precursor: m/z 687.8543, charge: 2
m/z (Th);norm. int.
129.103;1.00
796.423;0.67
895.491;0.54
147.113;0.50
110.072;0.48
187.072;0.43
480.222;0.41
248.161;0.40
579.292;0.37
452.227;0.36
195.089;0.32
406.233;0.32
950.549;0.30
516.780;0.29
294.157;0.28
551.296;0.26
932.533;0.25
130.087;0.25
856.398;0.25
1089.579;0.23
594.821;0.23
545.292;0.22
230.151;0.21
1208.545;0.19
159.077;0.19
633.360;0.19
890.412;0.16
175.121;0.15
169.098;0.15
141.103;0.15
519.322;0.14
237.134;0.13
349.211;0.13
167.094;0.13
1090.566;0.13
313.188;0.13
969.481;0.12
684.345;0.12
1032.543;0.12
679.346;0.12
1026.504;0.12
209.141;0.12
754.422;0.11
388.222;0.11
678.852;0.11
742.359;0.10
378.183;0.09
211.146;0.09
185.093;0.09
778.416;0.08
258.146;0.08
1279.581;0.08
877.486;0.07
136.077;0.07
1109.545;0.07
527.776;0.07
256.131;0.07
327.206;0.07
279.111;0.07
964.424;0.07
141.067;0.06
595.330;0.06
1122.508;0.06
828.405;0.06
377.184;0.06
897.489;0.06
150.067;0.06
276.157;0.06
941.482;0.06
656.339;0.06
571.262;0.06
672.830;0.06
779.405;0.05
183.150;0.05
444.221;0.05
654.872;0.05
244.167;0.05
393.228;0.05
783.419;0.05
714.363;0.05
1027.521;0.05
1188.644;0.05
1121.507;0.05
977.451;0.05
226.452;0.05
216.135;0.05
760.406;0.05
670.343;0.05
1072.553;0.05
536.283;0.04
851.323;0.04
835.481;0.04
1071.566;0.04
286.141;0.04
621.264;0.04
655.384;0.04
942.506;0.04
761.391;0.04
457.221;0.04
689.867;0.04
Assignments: {"147.113": "y1 +K", "248.161": "y2 +T", "349.211": "y3 +T", "406.233": "y4 +G", "633.360": "y6 +NI", "796.423": "y7 +Y", "895.491": "y8 +V", "1032.543": "y9 +H", "516.780": "y9^2", "1089.579": "y10 +G", "545.292": "y10^2", "1188.644": "y11 +V", "594.821": "y11^2", "187.072": "b2 +GE", "286.141": "b3 +V", "480.222": "b5 +GH", "579.292": "b6 +V", "742.359": "b7 +Y", "856.398": "b8 +N", "969.481": "b9 +I", "1026.504": "b10 +G", "129.103": "y1-H2O", "130.087": "y1-NH3", "230.151": "y2-H2O", "388.222": "y4-H2O", "778.416": "y7-H2O", "877.486": "y8-H2O", "1071.566": "y10-H2O", "1072.553": "y10-NH3", "536.283": "y10-H2O^2", "1109.545": "b11-H2O", "159.077": "a2", "258.146": "a3", "452.227": "a5", "551.296": "a6", "714.363": "a7", "828.405": "a8", "941.482": "a9", "678.852": "p-H2O^2", "679.346": "p-NH3^2", "167.094": "internal GH-CO", "195.089": "internal GH", "209.141": "internal HV-CO", "237.134": "internal HV", "294.157": "internal VGH", "377.184": "internal VYN", "393.228": "internal VGHV", "457.221": "internal GHVY", "110.072": "immonium H", "136.077": "immonium Y"}
Top candidate: GEVGHVYNIGTTK (confident, 99%)
Elemental formula: C60H95N17O20; Share of listed intensity explained: 72%; Bond coverage: 11 of 12

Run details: Protein digestion was performed with trypsin. Fragmented by HCD.